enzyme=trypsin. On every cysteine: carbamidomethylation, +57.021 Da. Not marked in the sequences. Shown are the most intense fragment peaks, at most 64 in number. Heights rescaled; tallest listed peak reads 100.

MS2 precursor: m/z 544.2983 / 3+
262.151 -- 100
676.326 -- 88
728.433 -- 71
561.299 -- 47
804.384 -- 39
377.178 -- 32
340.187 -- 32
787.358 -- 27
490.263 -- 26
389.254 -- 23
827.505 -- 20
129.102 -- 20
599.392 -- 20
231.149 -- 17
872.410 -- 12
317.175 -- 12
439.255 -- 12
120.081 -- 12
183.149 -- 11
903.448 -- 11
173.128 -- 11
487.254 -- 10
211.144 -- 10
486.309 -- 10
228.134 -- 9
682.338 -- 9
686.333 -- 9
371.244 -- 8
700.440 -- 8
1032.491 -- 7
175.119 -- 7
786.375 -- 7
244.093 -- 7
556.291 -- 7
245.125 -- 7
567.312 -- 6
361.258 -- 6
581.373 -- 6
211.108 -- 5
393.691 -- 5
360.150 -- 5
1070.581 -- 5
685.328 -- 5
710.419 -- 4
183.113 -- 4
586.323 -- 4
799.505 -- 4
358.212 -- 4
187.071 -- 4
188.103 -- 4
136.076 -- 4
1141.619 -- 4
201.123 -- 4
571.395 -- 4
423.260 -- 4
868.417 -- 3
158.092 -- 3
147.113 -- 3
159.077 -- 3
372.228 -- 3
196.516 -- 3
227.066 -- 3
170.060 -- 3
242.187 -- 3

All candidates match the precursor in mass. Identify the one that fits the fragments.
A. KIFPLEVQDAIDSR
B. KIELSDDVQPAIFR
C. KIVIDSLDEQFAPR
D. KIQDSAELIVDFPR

Which one? A, KIFPLEVQDAIDSR. The b and y ions that match come to 17 for A, 2 for B, 3 for C and 3 for D.

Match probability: 0.99
Assignments: 175.119 is y1 +R | 262.151 is y2 +S | 377.178 is y3 +D | 490.263 is y4 +I | 561.299 is y5 +A | 676.326 is y6 +D | 804.384 is y7 +Q | 903.448 is y8 +V | 1032.491 is y9 +E | 242.187 is b2 +KI | 389.254 is b3 +F | 486.309 is b4 +P | 599.392 is b5 +L | 728.433 is b6 +E | 827.505 is b7 +V | 1070.581 is b9 +QD | 1141.619 is b10 +A | 158.092 is y1-NH3 | 245.125 is y2-NH3 | 360.150 is y3-NH3 | 786.375 is y7-H2O | 787.358 is y7-NH3 | 393.691 is y7-H2O++ | 371.244 is b3-H2O | 372.228 is b3-NH3 | 581.373 is b5-H2O | 710.419 is b6-H2O | 361.258 is a3 | 571.395 is a5 | 700.440 is a6 | 799.505 is a7 | 159.077 is int. DA-CO | 183.149 is int. PL-CO | 187.071 is int. DA | 211.144 is int. PL | 228.134 is int. VQ | 244.093 is int. QD | 340.187 is int. PLE | 358.212 is int. IFP | 439.255 is int. PLEV | 487.254 is int. FPLE | 567.312 is int. PLEVQ | 682.338 is int. PLEVQD | 120.081 is imm(F)